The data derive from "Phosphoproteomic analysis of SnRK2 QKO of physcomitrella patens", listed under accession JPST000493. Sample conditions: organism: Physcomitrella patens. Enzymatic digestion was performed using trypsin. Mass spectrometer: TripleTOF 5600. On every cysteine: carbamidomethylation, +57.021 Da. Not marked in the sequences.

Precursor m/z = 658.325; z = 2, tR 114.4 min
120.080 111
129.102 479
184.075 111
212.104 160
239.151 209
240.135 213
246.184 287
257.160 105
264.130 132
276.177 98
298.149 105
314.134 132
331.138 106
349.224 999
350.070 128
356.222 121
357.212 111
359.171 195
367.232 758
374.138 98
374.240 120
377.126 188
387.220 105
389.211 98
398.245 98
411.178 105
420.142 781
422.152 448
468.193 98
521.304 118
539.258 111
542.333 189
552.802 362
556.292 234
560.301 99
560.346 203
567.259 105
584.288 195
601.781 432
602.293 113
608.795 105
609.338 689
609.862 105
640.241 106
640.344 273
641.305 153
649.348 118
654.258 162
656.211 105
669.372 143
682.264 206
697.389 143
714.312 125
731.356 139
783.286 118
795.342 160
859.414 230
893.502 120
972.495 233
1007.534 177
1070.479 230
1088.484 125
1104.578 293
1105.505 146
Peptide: IPNFS[+79.9663]GVFQKV (prob. 99%)
Elemental formula: C59H91N14O18P
Explained intensity: 29%
Bonds covered: 5 of 10
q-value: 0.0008
Observed mass: 1314.635 Da
Fragment matches: 120.080 [imm. F]; 246.184 [y2]; 357.212 [y3-NH3]; 359.171 [int(PNF)]; 374.240 [y3]; 521.304 [y4]; 552.802 [y10-H3PO4++]; 601.781 [y10++]; 609.338 [p-H3PO4++]; 795.342 [b7]; 972.495 [b9-H3PO4]; 1007.534 [y9-H3PO4]; 1070.479 [b9]; 1088.484 [y9-NH3]; 1104.578 [y10-H3PO4]; 1105.505 [y9]